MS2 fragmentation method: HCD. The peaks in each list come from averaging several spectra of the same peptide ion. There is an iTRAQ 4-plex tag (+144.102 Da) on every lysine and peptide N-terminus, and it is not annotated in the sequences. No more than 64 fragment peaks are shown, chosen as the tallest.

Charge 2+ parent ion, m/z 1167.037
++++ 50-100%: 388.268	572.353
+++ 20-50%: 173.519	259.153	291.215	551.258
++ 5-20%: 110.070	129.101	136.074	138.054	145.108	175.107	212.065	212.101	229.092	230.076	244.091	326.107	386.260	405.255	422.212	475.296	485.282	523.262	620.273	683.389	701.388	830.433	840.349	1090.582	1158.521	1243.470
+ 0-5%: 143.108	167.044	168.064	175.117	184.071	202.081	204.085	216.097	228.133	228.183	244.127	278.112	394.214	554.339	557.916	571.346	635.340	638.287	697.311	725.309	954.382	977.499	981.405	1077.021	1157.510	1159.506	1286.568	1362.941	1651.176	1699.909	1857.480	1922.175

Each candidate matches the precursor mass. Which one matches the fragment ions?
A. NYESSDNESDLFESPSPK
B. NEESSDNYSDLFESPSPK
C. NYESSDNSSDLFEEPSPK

Answer: C, NYESSDNSSDLFEEPSPK. b and y ions matched in the spectrum: 11 for A, 5 for B and 16 for C.

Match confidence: 99%
Peak labels: 136.07 = immonium Y, 145.11 = whole tag, 184.07 = int NS-H2O, 202.08 = int NS, 230.08 = int DN, 259.15 = b1, 291.22 = y1, 388.27 = y2, 394.21 = a2, 422.21 = b2, 475.30 = y3, 523.26 = a3, 551.26 = b3, 554.34 = y4-H2O, 572.35 = y4, 620.27 = b4-H2O, 638.29 = b4, 683.39 = y5-H2O, 701.39 = y5, 725.31 = b5, 830.43 = y6, 840.35 = b6, 954.38 = b7, 977.50 = y7, 1090.58 = y8, 1158.52 = parent-NH3++, 1243.47 = b10